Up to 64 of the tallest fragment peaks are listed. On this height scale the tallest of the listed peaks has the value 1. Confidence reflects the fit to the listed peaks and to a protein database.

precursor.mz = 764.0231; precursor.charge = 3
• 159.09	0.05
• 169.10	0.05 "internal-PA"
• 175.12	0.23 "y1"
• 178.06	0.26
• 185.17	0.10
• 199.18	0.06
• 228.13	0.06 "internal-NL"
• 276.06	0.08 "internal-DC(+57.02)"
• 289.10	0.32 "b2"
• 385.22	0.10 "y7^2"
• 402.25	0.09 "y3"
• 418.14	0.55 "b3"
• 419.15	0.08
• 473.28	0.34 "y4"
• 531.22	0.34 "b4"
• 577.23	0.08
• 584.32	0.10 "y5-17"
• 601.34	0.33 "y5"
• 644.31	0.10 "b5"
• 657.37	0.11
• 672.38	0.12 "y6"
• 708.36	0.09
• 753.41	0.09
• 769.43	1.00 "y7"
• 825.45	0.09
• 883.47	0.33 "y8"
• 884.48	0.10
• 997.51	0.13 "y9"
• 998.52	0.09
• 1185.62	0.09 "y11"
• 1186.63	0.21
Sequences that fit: {"C(+57.02)QEILSVDC(+57.02)STNNPAQANLR": "99%"}
Modifications: carbamidomethylation on C1 and carbamidomethylation on C9
Mass error: -0.1 ppm
Cleavages seen: 13 of 19
Source protein: Clusterin (Clu, Q06890)
Protein positions: 304-323
Protein's organism: Mus musculus
Precursor neutral mass: 2289.047 Da
Residues whose order the peaks leave open: C1-Q2, S6-C9, S10-T11, N18-L19

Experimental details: Sample: Mus musculus. The sample: strain: GAN-KP gastric cancer cells; material: extracellular vesicles from conditioned medium. Peptides were generated by digestion with trypsin. The experiment used Q Exactive as its mass spectrometer.